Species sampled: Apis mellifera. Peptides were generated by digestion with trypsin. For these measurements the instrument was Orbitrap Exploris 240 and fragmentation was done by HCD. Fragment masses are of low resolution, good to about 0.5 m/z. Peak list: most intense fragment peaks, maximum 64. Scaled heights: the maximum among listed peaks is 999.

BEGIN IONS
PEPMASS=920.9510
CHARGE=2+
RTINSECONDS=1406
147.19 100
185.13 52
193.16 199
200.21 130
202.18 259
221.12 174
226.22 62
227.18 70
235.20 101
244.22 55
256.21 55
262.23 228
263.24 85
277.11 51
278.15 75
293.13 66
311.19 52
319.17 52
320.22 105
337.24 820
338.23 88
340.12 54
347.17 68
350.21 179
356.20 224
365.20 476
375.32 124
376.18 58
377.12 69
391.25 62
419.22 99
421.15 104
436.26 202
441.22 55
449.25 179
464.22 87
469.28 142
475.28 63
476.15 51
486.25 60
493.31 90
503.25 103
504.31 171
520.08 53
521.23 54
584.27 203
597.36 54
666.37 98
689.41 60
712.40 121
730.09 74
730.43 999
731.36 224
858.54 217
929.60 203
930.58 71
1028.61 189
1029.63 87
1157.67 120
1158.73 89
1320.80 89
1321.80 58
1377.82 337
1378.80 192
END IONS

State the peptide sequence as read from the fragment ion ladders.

The neutral mass calculated from the precursor m/z 920.9510 and charge 2+ is 1839.887 Da.

y series from the C-terminal end, starting value H2O + H+ (19.018):
y1 147.19: +128.17 = K/Q
y2 262.23: +115.04 = D
y3 375.32: +113.09 = L/I
y4 504.31: +128.99 = E
y6 730.43: +226.12 = a gap (could be E + P, or L/I + L/I, in either order)
y7 858.54: +128.11 = K/Q
y8 929.60: +71.06 = A
y9 1028.61: +99.01 = V
y10 1157.67: +129.06 = E
y11 1320.80: +163.13 = Y
y12 1377.82: +57.02 = G
Remaining mass between the last y ion and MH+: 463.07 = residues not identified by this step

The b ladder begins at 1.007 (a proton) and is read from the N-terminus:
b ion 202.18: +201.17 = a gap (could be N + S, in either order)
b ion 365.20: +163.02 = Y
b ion 464.22: +99.02 = V
b ion 521.23: +57.01 = G

Combined: [201.17 Da]YVGYEVA(K/Q)[226.12 Da]ELD(K/Q). These steps give only the mass of each gap. Each L may be isoleucine.

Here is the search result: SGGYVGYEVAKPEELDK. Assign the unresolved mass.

SGG weighs 201.075, for the gap of 201.17.
PE weighs 226.095, for the gap of 226.12.
Its calculated mass is 1839.889 Da, and the precursor gives 1839.887.

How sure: 99%
Identified fragments:
| m/z | ion |
|---|---|
| 147.19 | y1+ |
| 185.13 | b3-NH3+ |
| 202.18 | b3+ |
| 244.22 | y2-H2O+ |
| 262.23 | y2+ |
| 337.24 | a4+ |
| 347.17 | b4-H2O+ |
| 365.20 | b4+ |
| 375.32 | y3+ |
| 436.26 | a5+ |
| 464.22 | b5+ |
| 486.25 | y4-H2O+ |
| 493.31 | a6+ |
| 503.25 | b6-H2O+ |
| 504.31 | y4+ |
| 521.23 | b6+ |
| 666.37 | b7-H2O+ |
| 689.41 | y12++ |
| 712.40 | y6-H2O+ |
| 730.09 | y13-H2O++ |
| 730.43 | y6+ |
| 731.36 | y6+ 13C |
| 858.54 | y7+ |
| 929.60 | y8+ |
| 930.58 | y8+ 13C |
| 1028.61 | y9+ |
| 1029.63 | y9+ 13C |
| 1157.67 | y10+ |
| 1158.73 | y10+ 13C |
| 1320.80 | y11+ |
| 1321.80 | y11+ 13C |
| 1377.82 | y12+ |
| 1378.80 | y12+ 13C |